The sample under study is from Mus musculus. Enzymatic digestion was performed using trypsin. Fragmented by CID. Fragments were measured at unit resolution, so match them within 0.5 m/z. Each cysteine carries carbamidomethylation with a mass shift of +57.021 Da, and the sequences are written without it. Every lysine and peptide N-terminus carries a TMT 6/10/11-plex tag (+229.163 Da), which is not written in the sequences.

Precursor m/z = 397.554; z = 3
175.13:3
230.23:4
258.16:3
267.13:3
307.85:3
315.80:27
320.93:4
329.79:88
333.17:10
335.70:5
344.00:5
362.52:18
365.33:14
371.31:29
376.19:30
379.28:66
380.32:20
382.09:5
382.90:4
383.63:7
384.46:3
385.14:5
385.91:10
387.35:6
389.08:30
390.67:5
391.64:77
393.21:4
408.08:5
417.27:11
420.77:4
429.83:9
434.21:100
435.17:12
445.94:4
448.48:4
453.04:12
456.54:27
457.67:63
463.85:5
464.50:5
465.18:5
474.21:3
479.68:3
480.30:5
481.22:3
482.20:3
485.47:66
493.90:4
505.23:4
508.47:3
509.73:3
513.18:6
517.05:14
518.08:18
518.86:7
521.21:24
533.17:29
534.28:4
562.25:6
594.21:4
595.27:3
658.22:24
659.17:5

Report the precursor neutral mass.
With 1.00728 as the proton mass, (m/z − 1.00728) × 3 = 1189.640 Da.

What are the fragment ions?
175.13 = y1 +R, 333.17 = y3 +GT, 434.21 = y4 +T, 533.17 = y5 +V, 335.70 = y6++ +H, 393.21 = b1 +Y, 521.21 = b2 +Q, 658.22 = b3 +H, 329.79 = b3++, 379.28 = b4++ +V, 429.83 = b5++ +T, 391.64 = precursor-H2O+++, 435.17 = y4 isotope, 534.28 = y5 isotope, 659.17 = b3 isotope

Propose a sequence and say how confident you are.
YQHVTGTR (confidence 99%)